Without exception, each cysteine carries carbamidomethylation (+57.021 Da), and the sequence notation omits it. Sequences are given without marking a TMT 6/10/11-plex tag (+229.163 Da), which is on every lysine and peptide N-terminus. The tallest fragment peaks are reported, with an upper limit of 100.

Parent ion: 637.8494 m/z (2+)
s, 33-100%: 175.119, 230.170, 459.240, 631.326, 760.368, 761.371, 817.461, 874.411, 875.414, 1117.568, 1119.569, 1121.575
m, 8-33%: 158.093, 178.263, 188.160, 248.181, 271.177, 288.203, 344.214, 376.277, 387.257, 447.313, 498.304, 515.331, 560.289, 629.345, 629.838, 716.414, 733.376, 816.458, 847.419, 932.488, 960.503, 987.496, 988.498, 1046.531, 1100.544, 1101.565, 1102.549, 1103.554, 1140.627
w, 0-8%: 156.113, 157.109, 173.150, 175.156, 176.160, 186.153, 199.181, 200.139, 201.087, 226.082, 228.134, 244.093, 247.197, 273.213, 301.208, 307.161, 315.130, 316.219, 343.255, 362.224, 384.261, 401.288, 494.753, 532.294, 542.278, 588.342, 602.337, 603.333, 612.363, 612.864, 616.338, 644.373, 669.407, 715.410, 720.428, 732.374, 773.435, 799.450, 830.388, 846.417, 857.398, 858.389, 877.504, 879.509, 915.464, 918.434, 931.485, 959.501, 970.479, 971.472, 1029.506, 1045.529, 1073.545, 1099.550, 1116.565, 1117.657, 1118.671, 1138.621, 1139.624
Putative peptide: NDTAENLLR - 99%
Calculated mass: 1273.6829 Da; Intensity explained: 38%; Backbone bonds with an ion: 8 of 8; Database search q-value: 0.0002; Measured neutral mass: 1273.684 Da; Stretches of unproven order: none
Labelled peaks: 157.109 is y1-H2O, 158.093 is y1-NH3, 175.119 is y1, 230.170 is intact tag, 271.177 is y2-NH3, 288.203 is y2, 315.130 is internal AEN, 316.219 is a1, 344.214 is b1, 384.261 is y3-NH3, 401.288 is y3, 459.240 is b2, 498.304 is y4-NH3, 515.331 is y4, 532.294 is a3, 542.278 is b3-H2O, 560.289 is b3, 603.333 is a4, 631.326 is b4, 644.373 is y5, 715.410 is y6, 732.374 is a5, 760.368 is b5, 816.458 is y7, 846.417 is a6, 874.411 is b6, 931.485 is y8, 959.501 is a7, 987.496 is b7

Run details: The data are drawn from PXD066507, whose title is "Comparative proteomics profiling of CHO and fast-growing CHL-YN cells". Species sampled: Cricetulus griseus. Sample conditions: tmt channels: CHO-K1-IgG cells, CHL-YN-IgG cells, lung tissue (triplicates); fraction: 12. The proteins had been digested by trypsin. Peptides were fragmented with HCD and the spectra were recorded on Orbitrap Fusion Lumos.